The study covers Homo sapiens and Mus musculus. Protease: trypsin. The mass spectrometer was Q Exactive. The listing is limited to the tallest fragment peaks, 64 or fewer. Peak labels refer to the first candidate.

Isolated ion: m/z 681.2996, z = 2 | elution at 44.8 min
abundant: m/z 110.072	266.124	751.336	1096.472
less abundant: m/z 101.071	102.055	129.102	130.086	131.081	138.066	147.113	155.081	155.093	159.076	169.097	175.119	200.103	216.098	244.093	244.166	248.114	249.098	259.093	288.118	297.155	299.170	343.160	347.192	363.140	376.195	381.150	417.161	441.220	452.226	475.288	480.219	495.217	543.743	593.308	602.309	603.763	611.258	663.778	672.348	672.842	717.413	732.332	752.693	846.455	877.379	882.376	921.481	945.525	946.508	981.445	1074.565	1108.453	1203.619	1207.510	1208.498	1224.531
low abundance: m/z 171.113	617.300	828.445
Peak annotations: {"101.071": "immonium Q", "110.072": "immonium H", "175.119": "y1", "216.098": "int(QD-CO)", "244.093": "int(QD)", "248.114": "b2-H2O", "249.098": "b2-NH3", "266.124": "b2", "343.160": "int(QDV)", "363.140": "b3-H2O", "376.195": "y3", "381.150": "b3", "452.226": "a4", "480.219": "b4", "603.763": "y10-H2O++", "611.258": "b5", "751.336": "y6", "882.376": "y7", "981.445": "y8", "1096.472": "y9", "1207.510": "y10-NH3", "1224.531": "y10"}
Top candidate: HQDVMPYDSNR (confidence 99%)
Modifications: none | Matched intensity: 53% | Neutral mass: 1360.585 Da | Stretches of unproven order: P6-D8, S9-N10